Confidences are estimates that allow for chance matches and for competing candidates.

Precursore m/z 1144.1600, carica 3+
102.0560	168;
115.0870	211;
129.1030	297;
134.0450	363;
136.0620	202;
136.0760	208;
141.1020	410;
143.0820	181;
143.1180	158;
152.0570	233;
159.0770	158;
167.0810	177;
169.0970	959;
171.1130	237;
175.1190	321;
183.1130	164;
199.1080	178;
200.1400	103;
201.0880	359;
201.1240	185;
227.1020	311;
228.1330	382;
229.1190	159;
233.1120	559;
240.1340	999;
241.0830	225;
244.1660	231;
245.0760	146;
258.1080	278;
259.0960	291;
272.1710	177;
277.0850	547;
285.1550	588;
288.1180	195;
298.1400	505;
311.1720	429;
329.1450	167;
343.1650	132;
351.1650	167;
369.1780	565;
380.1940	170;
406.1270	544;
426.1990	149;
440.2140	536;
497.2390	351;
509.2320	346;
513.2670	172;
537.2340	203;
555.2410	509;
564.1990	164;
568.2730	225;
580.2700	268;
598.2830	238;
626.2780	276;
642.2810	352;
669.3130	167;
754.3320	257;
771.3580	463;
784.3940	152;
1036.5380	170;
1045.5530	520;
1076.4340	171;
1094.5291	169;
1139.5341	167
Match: GLNLDEEPEAAADAPAAAEGTPAAETGDSAM(+15.99)EEVD
How sure: 60%
Runners-up: another sequence or form (40%)
Matched peaks:
102.06 imm E
134.05 y(1)
143.12 a(2)
171.11 b(2)
233.11 y(2)
285.16 b(3)
513.27 b(5)
754.33 b(7)-NH3
771.36 b(7)
1139.53 b(11)

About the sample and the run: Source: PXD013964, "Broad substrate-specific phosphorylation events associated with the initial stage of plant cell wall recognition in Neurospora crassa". Source species: Neurospora crassa. The protease used was trypsin. Note that the instrument was Q Exactive.